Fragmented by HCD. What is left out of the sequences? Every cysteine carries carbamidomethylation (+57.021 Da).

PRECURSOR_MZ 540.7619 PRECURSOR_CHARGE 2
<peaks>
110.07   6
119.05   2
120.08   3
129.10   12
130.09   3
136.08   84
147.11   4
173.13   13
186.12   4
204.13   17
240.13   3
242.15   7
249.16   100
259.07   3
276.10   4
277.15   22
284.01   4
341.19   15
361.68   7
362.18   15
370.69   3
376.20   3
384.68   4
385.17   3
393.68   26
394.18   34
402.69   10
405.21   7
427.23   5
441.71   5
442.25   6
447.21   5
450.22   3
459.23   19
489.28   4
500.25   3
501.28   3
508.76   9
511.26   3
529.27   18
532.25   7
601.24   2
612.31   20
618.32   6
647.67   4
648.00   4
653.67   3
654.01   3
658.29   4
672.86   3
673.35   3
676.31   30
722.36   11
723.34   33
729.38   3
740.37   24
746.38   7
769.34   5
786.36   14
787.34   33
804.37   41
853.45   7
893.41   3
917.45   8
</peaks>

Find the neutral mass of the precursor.
Neutral mass: 1079.509 Da; formula: (m/z − 1.00728) × 2.

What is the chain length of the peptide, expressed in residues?
9 residues long.

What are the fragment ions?
147.11 y1 +K
204.13 y2 +G
341.19 y3 +H
529.27 y5 +ST
676.31 y6 +M[+15.9949]
804.37 y7 +Q
402.69 y7^2
917.45 y8 +L
459.23 y8^2
277.15 b2 +YL
405.21 b3 +Q
129.10 y1-H2O
130.09 y1-NH3
186.12 y2-H2O
511.26 y5-H2O
612.31 y6-CH4SO
740.37 y7-CH4SO
786.36 y7-H2O
787.34 y7-NH3
370.69 y7-CH4SO^2
393.68 y7-H2O^2
394.18 y7-NH3^2
853.45 y8-CH4SO
427.23 y8-CH4SO^2
450.22 y8-H2O^2
249.16 a2
508.76 parent-CH4SO^2
532.25 parent-NH3^2
242.15 internal LQ
276.10 internal QM[+15.9949]
110.07 imm. H
136.08 imm. Y

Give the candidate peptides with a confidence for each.
YLQM[+15.9949]STHGK 0.99

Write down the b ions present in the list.
b2 and b3.

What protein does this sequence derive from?
Cartilage acidic protein 1 (CRTAC1, Q9NQ79), residues 320 to 328.

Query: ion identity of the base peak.
m/z 249.16 is a2: the first 2 residues (YL), charge 1+, minus CO.